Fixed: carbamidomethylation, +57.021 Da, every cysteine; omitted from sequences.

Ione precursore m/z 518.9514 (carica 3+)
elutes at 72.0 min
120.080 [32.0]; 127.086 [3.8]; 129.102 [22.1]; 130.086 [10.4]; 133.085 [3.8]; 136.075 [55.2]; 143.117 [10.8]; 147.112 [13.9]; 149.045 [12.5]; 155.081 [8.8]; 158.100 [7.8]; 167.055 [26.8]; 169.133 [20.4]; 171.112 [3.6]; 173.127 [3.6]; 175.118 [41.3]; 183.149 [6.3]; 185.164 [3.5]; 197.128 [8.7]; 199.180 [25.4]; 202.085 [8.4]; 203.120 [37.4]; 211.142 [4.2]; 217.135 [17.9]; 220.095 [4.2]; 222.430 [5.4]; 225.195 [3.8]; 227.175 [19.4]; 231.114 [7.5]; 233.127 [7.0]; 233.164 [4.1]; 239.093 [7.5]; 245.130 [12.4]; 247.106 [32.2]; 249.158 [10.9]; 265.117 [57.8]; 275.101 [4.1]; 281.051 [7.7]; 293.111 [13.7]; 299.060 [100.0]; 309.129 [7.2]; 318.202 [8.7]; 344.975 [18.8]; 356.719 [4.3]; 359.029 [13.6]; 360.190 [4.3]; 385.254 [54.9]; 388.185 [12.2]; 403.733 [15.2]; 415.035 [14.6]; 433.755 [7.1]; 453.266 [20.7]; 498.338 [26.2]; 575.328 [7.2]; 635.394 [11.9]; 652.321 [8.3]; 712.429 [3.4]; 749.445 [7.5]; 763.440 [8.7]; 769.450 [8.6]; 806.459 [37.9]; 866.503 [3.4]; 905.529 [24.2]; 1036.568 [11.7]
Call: EYLLMVGNHLPLR (confidence 0.99)
Modified residues: none; Calculated mass: 1553.8388 Da; Precursor mass error: -4.1 ppm; Backbone bonds with an ion: 10 of 12; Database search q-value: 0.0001; Protein's organism: Mus musculus; Order taken from the database: E1-Y2, P11-L12
Peaks accounted for:
265.117	a2
136.075	immonium Y
385.254	y3
175.118	y1
806.459	y7
498.338	y4
905.529	y8
453.266	y8^2
403.733	y7^2
293.111	b2
388.185	b3-H2O
635.394	y5
1036.568	y9
318.202	y5^2
749.445	y6
309.129	int. GNH
575.328	y10^2
275.101	b2-H2O

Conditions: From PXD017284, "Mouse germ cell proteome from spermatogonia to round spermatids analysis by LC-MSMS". The sample analysed here came from Mus musculus. The sample: material: male germ cells; fraction: fraction 5. Digestion protease: trypsin. Setup: Q Exactive HF, HCD.